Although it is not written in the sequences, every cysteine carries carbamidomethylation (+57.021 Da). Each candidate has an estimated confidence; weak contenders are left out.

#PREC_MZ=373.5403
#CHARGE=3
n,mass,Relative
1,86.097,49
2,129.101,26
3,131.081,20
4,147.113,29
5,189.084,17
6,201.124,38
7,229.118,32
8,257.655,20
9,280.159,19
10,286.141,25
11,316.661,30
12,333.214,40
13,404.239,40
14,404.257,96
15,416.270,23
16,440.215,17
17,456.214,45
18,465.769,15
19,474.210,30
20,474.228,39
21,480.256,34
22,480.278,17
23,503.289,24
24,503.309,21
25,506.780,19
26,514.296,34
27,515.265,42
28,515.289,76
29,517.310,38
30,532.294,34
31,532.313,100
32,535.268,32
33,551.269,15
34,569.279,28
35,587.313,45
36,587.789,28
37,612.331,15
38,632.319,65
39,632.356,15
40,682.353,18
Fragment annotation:
147.113 y1 +K
333.214 y3 +SV
404.257 y4 +A
532.313 y5 +Q
465.769 y9^2
189.084 b2 +ST
474.228 b5 +VEG
587.313 b6 +I
514.296 y5-H2O
515.289 y5-NH3
257.655 y5-H2O^2
456.214 b5-H2O
201.124 int TV
229.118 int VE
286.141 int VEG
86.097 imm L/I
Top candidate: STVEGIQASVK (secure)
Theoretical neutral mass: 1117.5979 Da
Error: +1.0 ppm
Intensity explained: 52%
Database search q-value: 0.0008
Species: Homo sapiens
Measured neutral mass: 1117.599 Da

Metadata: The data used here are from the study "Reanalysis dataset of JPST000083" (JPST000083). Material from Homo sapiens was analysed. Deep proteome profiling of a human induced pluripotent stem cell line by single-shot LC-MS/MS on a two-meter monolithic silica C18 capillary column without prefractionation. there are no experimental groups. Sample conditions: strain: 414C2 induced pluripotent stem cell line; material: cells. Digest: trypsin. Instrument of acquisition: TripleTOF 5600.